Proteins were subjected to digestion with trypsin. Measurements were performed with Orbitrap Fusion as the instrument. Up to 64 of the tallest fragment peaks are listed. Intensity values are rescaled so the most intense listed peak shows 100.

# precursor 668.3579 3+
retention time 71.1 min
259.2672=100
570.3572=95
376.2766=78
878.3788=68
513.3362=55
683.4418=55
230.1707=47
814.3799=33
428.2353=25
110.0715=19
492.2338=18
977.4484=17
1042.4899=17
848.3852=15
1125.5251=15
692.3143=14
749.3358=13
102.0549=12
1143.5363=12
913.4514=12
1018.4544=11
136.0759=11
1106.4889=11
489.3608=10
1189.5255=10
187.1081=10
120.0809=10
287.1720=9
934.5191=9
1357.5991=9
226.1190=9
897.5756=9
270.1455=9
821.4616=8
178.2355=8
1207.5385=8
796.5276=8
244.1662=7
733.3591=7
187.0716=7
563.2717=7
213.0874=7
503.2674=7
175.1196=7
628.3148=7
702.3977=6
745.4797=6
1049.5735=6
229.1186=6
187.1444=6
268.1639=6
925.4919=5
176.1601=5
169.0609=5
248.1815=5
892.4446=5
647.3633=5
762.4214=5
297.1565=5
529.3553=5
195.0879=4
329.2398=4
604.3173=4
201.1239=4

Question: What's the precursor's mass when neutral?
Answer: 2002.052 Da, calculated as (m/z − 1.00728) × 3.

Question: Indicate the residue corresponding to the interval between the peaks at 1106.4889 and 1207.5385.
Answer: It works out to 101.0496, which fits threonine (T) (residue mass 101.0477).

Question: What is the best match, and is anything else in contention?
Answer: [+229.1629]-M[+15.9949]N[+0.9840]AEGEVETILGHK[+229.1629], 0.99

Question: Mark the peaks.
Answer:
* 570.3572 = y3
* 376.2766 = y1
* 878.3788 = b6
* 513.3362 = y2
* 683.4418 = y4
* 230.1707 = cleaved tag
* 814.3799 = b6-CH4SO
* 428.2353 = b2-CH4SO
* 110.0715 = imm H
* 492.2338 = b2
* 977.4484 = b7
* 1042.4899 = b8-CH4SO
* 692.3143 = b4
* 749.3358 = b5
* 102.0549 = imm E
* 1143.5363 = b9-CH4SO
* 913.4514 = b7-CH4SO
* 1106.4889 = b8
* 1189.5255 = b9-H2O
* 897.5756 = y6
* 1207.5385 = b9
* 796.5276 = y5
* 187.0716 = int. N[+0.9840]A
* 563.2717 = b3
* 628.3148 = b4-CH4SO
* 229.1186 = int. EV
* 195.0879 = int. GH
* 201.1239 = int. EV-CO

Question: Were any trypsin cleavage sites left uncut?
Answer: None.

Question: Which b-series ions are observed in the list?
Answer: b2, b3, b4, b5, b6, b7, b8 and b9.